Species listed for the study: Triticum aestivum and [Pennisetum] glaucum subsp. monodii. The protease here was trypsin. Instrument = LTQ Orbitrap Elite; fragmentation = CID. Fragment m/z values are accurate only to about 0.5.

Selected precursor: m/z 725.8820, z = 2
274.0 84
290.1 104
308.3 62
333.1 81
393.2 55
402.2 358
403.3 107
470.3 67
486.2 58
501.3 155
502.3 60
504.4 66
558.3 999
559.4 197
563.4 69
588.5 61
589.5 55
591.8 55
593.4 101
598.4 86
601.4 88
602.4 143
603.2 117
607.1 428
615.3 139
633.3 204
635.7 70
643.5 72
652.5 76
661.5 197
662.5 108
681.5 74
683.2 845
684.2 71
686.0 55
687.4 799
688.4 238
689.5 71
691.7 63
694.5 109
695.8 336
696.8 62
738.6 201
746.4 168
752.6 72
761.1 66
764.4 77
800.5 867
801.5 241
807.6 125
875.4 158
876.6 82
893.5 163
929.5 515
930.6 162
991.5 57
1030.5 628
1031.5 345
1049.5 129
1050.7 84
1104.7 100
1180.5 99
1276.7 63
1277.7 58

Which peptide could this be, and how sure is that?
* YGSLTELEGVQVR (high)

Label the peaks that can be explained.
m/z 290.1: b3-H2O+
m/z 308.3: b3+
m/z 393.2: a4+
m/z 402.2: y3+
m/z 501.3: y4+
m/z 502.3: y4+ isotope
m/z 558.3: y5+
m/z 559.4: y5+ isotope
m/z 563.4: y10-H2O++
m/z 607.1: y11-H2O++
m/z 633.3: b6-H2O+
m/z 687.4: y6+
m/z 688.4: y6+ isotope
m/z 746.4: b7-H2O+
m/z 764.4: b7+
m/z 800.5: y7+
m/z 801.5: y7+ isotope
m/z 875.4: b8-H2O+
m/z 876.6: b8-H2O+ isotope
m/z 893.5: b8+
m/z 929.5: y8+
m/z 930.6: y8+ isotope
m/z 1030.5: y9+
m/z 1031.5: y9+ isotope
m/z 1049.5: b10+
m/z 1050.7: b10+ isotope
m/z 1276.7: b12+
m/z 1277.7: b12+ isotope

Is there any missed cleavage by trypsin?
No missed sites.

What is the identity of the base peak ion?
m/z 558.3 is due to y5+, that is, the last 5 residues (GVQVR), charge 1+.

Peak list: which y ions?
y3, y4, y5, y6, y7, y8 and y9.